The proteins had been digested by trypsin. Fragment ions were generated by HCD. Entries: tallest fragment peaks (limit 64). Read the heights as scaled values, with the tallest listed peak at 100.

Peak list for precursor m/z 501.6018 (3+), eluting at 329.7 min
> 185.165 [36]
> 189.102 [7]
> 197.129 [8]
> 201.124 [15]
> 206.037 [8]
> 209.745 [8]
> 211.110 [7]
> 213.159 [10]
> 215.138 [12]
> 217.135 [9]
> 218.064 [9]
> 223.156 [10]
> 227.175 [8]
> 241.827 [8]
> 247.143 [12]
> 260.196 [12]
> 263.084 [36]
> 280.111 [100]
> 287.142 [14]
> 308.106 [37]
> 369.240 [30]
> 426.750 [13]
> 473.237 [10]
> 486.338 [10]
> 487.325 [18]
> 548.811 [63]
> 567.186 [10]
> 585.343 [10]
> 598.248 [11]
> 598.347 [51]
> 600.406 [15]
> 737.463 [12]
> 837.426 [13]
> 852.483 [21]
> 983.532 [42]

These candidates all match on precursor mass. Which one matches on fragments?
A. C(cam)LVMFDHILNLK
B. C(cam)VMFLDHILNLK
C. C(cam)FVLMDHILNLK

C(cam)FVLMDHILNLK, option C. Matched b and y ions per candidate: 7 for A, 7 for B and 11 for C.

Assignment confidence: 99%
Fragment ions: y2 +LK at 260.196, y4 +LN at 487.325, y5 +I at 600.406, y6 +H at 737.463, y6²⁺ at 369.240, y7 +D at 852.483, y7²⁺ at 426.750, y8 +M at 983.532, y9²⁺ +L at 548.811, y10²⁺ +V at 598.347, b2 +C(cam)F at 308.106, a2 at 280.111, internal VL-CO at 185.165, internal VL at 213.159, internal IL at 227.175, internal FV at 247.143